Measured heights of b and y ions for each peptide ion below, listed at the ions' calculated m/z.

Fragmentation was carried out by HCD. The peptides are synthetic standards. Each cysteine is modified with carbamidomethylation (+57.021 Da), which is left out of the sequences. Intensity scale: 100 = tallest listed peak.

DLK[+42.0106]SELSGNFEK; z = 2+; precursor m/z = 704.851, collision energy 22
147.113; 5.0 (y1+)
229.118; 8.0 (b2+)
276.155; 5.0 (y2+)
399.224; 64.0 (b3+)
423.224; 5.0 (y3+)
486.256; 11.0 (b4+)
537.267; 4.0 (y4+)
590.796; 84.0 (y10++)
594.288; 18.0 (y5+)
615.298; 8.0 (b5+)
647.338; 6.0 (y11++)
681.320; 33.0 (y6+)
728.383; 12.0 (b6+)
794.404; 26.0 (y7+)
815.415; 8.0 (b7+)
923.447; 20.0 (y8+)
986.479; 2.0 (b9+)
1010.479; 100.0 (y9+)
1133.547; 4.0 (b10+)
1180.584; 15.0 (y10+)
1262.590; 3.0 (b11+)

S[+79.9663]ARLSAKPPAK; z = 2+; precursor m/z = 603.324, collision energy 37
147.113; 12.0 (y1+)
218.150; 5.0 (y2+)
315.203; 32.0 (y3+)
395.144; 2.0 (b3+)
412.255; 100.0 (y4+)
484.306; 1.0 (y9++)
519.825; 29.0 (y10++)
698.420; 4.0 (y7+)
794.392; 2.0 (b7+)
811.504; 6.0 (y8+)

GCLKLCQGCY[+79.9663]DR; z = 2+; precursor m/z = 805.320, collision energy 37
175.119; 39.0 (y1+)
218.059; 100.0 (b2+)
290.146; 5.0 (y2+)
331.143; 22.0 (b3+)
459.238; 3.0 (b4+)
533.176; 6.0 (y3+)
572.323; 26.0 (b5+)
640.252; 18.0 (y9++)
693.206; 8.0 (y4+)
696.794; 5.0 (y10++)
732.353; 5.0 (b6+)
750.228; 55.0 (y5+)
776.809; 1.0 (y11++)
860.412; 1.0 (b7+)
878.286; 1.0 (y6+)
1038.317; 42.0 (y7+)
1151.401; 72.0 (y8+)
1279.496; 17.0 (y9+)
1392.580; 5.0 (y10+)

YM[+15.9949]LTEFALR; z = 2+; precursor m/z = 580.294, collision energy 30
175.119; 5.0 (y1+)
288.203; 3.0 (y2+)
311.106; 48.0 (b2+)
359.240; 6.0 (y3+)
424.190; 7.0 (b3+)
498.763; 5.0 (y8++)
506.309; 14.0 (y4+)
525.238; 1.0 (b4+)
635.351; 19.0 (y5+)
736.399; 51.0 (y6+)
849.483; 100.0 (y7+)
996.518; 6.0 (y8+)

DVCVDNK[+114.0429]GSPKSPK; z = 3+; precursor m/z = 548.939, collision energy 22
215.103; 15.0 (b2+)
375.133; 9.0 (b3+)
474.202; 1.0 (b4+)
528.793; 3.0 (y9++)
556.345; 2.0 (y5+)
586.307; 18.0 (y10++)
635.841; 30.0 (y11++)
700.399; 1.0 (y7+)
715.856; 100.0 (y12++)

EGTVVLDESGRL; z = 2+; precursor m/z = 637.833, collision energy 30
187.071; 4.0 (b2+)
288.119; 22.0 (b3+)
345.224; 4.0 (y3+)
387.187; 12.0 (b4+)
432.257; 10.0 (y4+)
486.256; 8.0 (b5+)
561.299; 21.0 (y5+)
676.326; 54.0 (y6+)
789.410; 100.0 (y7+)
888.479; 73.0 (y8+)
987.547; 13.0 (y9+)
1088.595; 2.0 (y10+)

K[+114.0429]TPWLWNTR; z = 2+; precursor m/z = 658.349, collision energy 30
175.119; 11.0 (y1+)
276.167; 1.0 (y2+)
344.193; 17.0 (b2+)
345.190; 1.0 (y5++)
390.210; 3.0 (y3+)
486.756; 20.0 (y7++)
520.769; 29.0 (b7++)
537.280; 4.0 (y8++)
576.289; 13.0 (y4+)
689.373; 14.0 (y5+)
740.409; 1.0 (b5+)
875.452; 8.0 (y6+)
926.488; 1.0 (b6+)
972.505; 100.0 (y7+)
1040.531; 40.0 (b7+)
1073.553; 5.0 (y8+)